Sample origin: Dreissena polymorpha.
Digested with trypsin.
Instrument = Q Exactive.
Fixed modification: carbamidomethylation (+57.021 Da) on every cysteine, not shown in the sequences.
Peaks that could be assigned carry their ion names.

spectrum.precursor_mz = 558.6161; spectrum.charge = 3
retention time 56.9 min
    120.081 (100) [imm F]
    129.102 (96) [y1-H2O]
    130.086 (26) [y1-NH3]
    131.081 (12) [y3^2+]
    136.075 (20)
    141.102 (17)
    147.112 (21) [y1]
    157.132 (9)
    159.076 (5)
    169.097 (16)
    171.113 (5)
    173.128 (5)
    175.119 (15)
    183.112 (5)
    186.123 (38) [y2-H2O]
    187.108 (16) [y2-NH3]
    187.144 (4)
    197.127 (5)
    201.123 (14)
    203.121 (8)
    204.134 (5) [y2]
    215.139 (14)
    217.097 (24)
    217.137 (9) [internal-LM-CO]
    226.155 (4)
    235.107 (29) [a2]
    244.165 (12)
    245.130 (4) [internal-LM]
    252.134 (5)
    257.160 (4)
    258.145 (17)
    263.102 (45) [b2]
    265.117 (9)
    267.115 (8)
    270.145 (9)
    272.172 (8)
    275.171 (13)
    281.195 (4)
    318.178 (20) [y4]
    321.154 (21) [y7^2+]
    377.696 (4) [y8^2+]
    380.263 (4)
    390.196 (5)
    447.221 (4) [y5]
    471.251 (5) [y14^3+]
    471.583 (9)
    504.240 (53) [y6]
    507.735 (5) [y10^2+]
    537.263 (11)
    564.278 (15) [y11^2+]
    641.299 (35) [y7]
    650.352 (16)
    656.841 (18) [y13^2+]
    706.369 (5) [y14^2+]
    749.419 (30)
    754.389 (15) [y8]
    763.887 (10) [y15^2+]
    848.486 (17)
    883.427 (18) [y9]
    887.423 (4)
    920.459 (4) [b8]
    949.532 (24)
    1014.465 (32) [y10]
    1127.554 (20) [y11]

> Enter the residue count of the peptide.
Residues: 16.

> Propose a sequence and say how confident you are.
FDVGKLMELHGEGGGK
Probability: 0.99
Runners-up: -